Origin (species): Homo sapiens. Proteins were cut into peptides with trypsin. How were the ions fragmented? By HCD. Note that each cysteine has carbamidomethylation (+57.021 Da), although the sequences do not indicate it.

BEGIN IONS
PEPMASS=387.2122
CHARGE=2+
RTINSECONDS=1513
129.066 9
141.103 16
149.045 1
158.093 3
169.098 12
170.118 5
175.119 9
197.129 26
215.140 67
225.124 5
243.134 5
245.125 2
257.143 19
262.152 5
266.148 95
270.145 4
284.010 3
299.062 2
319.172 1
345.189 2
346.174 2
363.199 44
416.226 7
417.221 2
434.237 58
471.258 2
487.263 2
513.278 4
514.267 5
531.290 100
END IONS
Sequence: EIPATSR, probability 0.99
Mods: none
Formula: C32H56N10O12
Precursor mass error: +2.5 ppm
Share of listed intensity explained: 90%
Organism: Homo sapiens
Precursor neutral mass: 772.410 Da
Residues the ladder does not order: E1-I2
Fragment assignments: 141.103 (PA-CO internal), 158.093 (y1-NH3), 169.098 (PA internal), 175.119 (y1), 215.140 (a2), 225.124 (b2-H2O), 243.134 (b2), 245.125 (y2-NH3), 257.143 (y5-H2O++), 262.152 (y2), 266.148 (y5++), 270.145 (PAT internal), 345.189 (y3-H2O), 346.174 (y3-NH3), 363.199 (y3), 416.226 (y4-H2O), 434.237 (y4), 513.278 (y5-H2O), 514.267 (y5-NH3), 531.290 (y5)